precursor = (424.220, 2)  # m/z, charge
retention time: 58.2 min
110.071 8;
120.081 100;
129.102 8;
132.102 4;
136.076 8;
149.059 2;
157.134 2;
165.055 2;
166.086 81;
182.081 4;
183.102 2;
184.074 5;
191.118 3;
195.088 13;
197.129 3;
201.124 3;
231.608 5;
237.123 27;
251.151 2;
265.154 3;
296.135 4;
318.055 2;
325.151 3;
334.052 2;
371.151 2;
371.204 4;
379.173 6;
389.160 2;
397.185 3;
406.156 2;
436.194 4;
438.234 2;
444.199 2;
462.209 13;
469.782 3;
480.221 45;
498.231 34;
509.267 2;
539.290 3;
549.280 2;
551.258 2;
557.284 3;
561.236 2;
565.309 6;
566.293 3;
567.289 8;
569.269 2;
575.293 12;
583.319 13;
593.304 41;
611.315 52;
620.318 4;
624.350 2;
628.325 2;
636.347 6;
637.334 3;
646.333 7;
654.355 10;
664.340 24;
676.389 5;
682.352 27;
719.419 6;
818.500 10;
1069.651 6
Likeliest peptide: HGTTTLAF
Conf.: 99%
Formula: C38H58N10O12 | Cleavages seen: 6 of 7 | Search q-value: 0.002 | Neutral mass: 846.425 Da
Peak assignments: F immonium at 120.08; y(1) at 166.09; b(6) at 611.32; b(5)-H2O at 480.22; b(6)-H2O at 593.30; b(5) at 498.23; y(2) at 237.12; b(7) at 682.35; b(7)-H2O at 664.34; b(2) at 195.09; a(6) at 583.32; a(7) at 654.36; H immonium at 110.07; b(4)-H2O at 379.17; b(3) at 296.14; b(4) at 397.19

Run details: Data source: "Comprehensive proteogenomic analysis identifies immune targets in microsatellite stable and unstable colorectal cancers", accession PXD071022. Taxon: Homo sapiens. Recorded for this sample: material: primary tumor tissue (colon); clinical group: colorectal adenocarcinoma; extract: HLA class I peptides (W6/32 immunoprecipitation). Digestion protocol: none (no protease). MS used: Orbitrap Ascend.